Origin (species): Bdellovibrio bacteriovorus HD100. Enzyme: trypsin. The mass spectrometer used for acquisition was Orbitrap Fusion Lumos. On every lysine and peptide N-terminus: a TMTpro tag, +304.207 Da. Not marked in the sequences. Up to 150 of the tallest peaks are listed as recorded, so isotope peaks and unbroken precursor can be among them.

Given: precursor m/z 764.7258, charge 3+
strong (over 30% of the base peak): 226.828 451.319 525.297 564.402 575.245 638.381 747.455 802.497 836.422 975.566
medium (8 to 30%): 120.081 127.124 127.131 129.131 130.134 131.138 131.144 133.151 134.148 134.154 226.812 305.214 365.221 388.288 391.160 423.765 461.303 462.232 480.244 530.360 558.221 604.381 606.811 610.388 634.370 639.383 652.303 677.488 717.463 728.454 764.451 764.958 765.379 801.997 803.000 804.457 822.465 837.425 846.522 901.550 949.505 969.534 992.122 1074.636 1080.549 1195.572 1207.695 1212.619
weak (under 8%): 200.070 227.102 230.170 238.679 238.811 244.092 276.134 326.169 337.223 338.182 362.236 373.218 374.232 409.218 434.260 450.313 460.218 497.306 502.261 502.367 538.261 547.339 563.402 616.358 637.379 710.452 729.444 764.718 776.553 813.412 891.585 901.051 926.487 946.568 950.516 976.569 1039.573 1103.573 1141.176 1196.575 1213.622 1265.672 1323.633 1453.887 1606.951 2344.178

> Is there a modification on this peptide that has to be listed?
None.

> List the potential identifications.
- GYLPSFQDMLAINEAYR | 99%

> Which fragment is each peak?
638.38: b_3; 836.42: y_7; 525.30: b_2; 575.25: int(PSFQD); 949.51: y_8; 652.30: y_5; 822.47: b_5; 131.14: tag reporter; 1195.57: y_10; 130.13: tag reporter; 131.14: tag reporter; 127.13: tag reporter; 804.46: b_5-H2O; 129.13: tag reporter; 134.15: tag reporter; 120.08: immonium F; 134.15: tag reporter; 969.53: b_6; 133.15: tag reporter; 305.21: tag ion; 610.39: a_3; 127.12: tag reporter; 391.16: int(FQD); 639.38: b_3 isotope; 1212.62: b_8; 837.43: y_7 isotope; 1080.55: y_9; 460.22: int(PSFQ); 409.22: y_3; 950.52: y_8 isotope; 497.31: a_2; 362.24: b_1; 538.26: y_4; 338.18: y_2; 1196.58: y_10 isotope; 1323.63: y_11; 1213.62: b_8 isotope

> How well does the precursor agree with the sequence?
Since the calculated m/z is 764.7266, the error works out to -1.1 ppm.

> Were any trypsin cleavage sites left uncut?
There are none.

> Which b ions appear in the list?
b1, b2, b3, b5, b6 and b8.

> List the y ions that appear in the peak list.
y2, y3, y4, y5, y7, y8, y9, y10 and y11.